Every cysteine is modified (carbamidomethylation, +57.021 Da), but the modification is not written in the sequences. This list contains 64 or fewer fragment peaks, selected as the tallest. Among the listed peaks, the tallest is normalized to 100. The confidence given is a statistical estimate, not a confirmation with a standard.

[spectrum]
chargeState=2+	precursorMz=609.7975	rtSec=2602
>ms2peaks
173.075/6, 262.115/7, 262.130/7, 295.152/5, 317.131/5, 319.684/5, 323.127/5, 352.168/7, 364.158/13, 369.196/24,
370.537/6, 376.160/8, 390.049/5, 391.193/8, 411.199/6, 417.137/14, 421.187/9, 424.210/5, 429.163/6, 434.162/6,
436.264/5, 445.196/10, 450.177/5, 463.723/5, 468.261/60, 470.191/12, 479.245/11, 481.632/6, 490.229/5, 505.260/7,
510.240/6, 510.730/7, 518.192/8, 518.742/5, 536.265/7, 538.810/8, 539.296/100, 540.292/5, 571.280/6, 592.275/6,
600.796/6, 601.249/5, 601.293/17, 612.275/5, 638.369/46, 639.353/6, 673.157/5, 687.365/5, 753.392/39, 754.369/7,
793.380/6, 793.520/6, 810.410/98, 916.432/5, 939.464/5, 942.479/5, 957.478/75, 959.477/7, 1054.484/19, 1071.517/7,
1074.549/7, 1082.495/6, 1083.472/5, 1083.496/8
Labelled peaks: 369.196 (y3 +GHR) | 468.261 (y4 +V) | 539.296 (y5 +A) | 638.369 (y6 +V) | 319.684 (y6^2) | 753.392 (y7 +D) | 810.410 (y8 +G) | 957.478 (y9 +F) | 479.245 (y9^2) | 1071.517 (y10 +N) | 536.265 (y10^2) | 262.115 (b2 +FN) | 295.152 (y2-17) | 352.168 (y3-17) | 793.380 (y8-17) | 939.464 (y9-18) | 1054.484 (y10-17) | 600.796 (prec-18^2) | 434.162 (int(NFGD))
Hits:
#1 FNFGDVAVGHR - very high
Modifications: none; Calculated monoisotopic mass: 1217.5942 Da; Intensity explained: 64%; Observed mass: 1217.580 Da; Cleavage: one end was not made by the enzyme; Order not fixed by the main ion series: G9-R11

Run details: Sample conditions: organism: Macaca fascicularis; material: sperm. The enzyme used for digestion was trypsin. What were the spectra measured on? timsTOF Pro.